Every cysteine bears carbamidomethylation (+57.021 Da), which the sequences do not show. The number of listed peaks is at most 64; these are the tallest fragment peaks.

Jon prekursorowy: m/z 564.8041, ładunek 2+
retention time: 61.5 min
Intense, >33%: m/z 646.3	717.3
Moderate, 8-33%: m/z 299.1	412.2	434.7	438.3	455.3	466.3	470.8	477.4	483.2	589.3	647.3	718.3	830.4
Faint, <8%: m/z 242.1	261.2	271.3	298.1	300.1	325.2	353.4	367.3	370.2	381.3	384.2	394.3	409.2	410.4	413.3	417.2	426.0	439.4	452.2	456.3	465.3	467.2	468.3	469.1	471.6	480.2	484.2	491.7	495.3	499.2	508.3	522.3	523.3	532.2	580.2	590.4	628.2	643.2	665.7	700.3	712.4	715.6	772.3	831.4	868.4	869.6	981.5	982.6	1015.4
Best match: LGQLAGGDRIE
Confidence: very high
Theoretical neutral mass: 1127.5935 Da
Precursor error: +0.1 ppm
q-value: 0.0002
Species: Schizosaccharomyces pombe
Residues whose order the peaks leave open: G2-Q3
Explained peaks: 417.2 is y3; 532.2 is y4; 589.3 is y5; 646.3 is y6; 717.3 is y7; 830.4 is y8; 1015.4 is y10; 299.1 is b3; 412.2 is b4; 483.2 is b5; 712.4 is b8; 868.4 is b9; 434.7 is b9 2+; 981.5 is b10; 470.8 is y9-H2O 2+; 465.3 is b5-H2O; 466.3 is b5-NH3; 523.3 is b6-NH3; 384.2 is a4; 455.3 is a5; 413.3 is b4 13C; 467.2 is b5-NH3 13C; 484.2 is b5 13C; 590.4 is y5 13C; 647.3 is y6 13C; 718.3 is y7 13C; 831.4 is y8 13C; 869.6 is b9 13C; 982.6 is b10 13C

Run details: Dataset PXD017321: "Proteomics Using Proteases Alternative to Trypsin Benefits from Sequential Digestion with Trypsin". Organism: Schizosaccharomyces pombe OY26. Experimental condition: strain: oy26; material: whole cell lysate; extract: in-gel digest with GluC. Digested with Glu-C. The instrument was LTQ Orbitrap Elite, and the fragmentation method was CID. Low-resolution MS/MS; allow 0.5 m/z on fragment masses.